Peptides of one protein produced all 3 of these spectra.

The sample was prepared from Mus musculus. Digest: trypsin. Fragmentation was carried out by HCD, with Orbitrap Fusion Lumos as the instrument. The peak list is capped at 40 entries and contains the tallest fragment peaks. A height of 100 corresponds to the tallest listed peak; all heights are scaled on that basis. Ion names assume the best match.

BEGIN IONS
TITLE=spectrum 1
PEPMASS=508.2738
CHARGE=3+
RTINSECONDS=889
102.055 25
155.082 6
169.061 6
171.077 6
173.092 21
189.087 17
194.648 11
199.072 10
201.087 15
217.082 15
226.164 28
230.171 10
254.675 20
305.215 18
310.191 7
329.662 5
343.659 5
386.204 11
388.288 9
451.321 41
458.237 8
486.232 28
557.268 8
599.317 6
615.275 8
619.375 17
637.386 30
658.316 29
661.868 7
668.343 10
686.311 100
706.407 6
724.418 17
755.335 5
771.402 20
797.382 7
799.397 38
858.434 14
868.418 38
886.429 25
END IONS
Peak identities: 451.321: y1 | 226.164: y1^2+ | 254.675: y2^2+ | 637.386: y3 | 724.418: y4 | 661.868: y9^2+ | 201.087: b2 | 486.232: b4 | 557.268: b5 | 686.311: b6 | 343.659: b6^2+ | 799.397: b7 | 886.429: b8 | 619.375: y3-H2O | 310.191: y3-H2O^2+ | 706.407: y4-H2O | 868.418: b8-H2O | 173.092: a2 | 458.237: a4 | 658.316: a6 | 771.402: a7 | 858.434: a8 | 189.087: int SE-CO | 199.072: int SE-H2O | 217.082: int SE | 102.055: immonium E | 305.215: tag ion
Proposed sequence: AEERAELSEGK[TMTpro]
Match probability: 0.99
Next best: none

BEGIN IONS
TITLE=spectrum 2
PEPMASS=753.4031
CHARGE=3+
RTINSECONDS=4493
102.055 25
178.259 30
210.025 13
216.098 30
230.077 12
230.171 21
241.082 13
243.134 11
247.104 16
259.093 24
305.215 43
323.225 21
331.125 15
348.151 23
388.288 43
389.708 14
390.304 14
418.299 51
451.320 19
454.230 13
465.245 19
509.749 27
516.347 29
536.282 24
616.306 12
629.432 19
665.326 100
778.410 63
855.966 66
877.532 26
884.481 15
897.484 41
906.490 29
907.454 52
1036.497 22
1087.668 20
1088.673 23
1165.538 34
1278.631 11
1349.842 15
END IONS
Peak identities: 247.104: y2 | 348.151: y3 | 897.484: y13^2+ | 465.245: b1 | 536.282: b2 | 665.326: b3 | 778.410: b4 | 907.454: b5 | 1036.497: b6 | 1165.538: b7 | 1278.631: b8 | 855.966: b9^2+ | 906.490: b10^2+ | 230.077: y2-NH3 | 331.125: y3-NH3 | 216.098: int TN | 241.082: int EE-H2O | 243.134: int EL | 259.093: int EE | 102.055: immonium E | 305.215: tag ion
Proposed sequence: [TMTpro]-C[Carbamidomethyl]AELEEELK[TMTpro]TVTNN
Match probability: 0.99
Next best: none

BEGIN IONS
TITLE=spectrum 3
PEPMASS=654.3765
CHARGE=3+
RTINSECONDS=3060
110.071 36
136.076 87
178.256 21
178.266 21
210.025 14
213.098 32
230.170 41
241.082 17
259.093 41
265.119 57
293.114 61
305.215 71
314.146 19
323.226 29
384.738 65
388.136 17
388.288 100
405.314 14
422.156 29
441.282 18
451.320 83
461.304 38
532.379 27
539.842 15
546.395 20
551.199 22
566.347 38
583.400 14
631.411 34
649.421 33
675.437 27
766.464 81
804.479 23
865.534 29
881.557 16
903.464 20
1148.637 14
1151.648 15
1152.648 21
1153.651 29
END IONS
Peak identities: 451.320: y1 | 566.347: y2 | 766.464: y4 | 865.534: y5 | 649.421: y6^2+ | 293.114: b2 | 422.156: b3 | 551.199: b4 | 265.119: a2 | 388.136: int EEE | 675.437: int EIK[TMTpro] | 804.479: int EEIK[TMTpro] | 136.076: immonium Y | 305.215: tag ion
Proposed sequence: YEEEIK[TMTpro]VLSDK[TMTpro]
Match probability: 0.99
Next best: none

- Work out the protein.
  Tropomyosin alpha-1 chain (Tpm1, P58771).

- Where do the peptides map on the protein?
  AEERAELSEGK (179-189), CAELEEELKTVTNN (190-203), YEEEIKVLSDK (221-231).

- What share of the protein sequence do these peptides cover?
  Covered: 36 of 284 residues = 13%.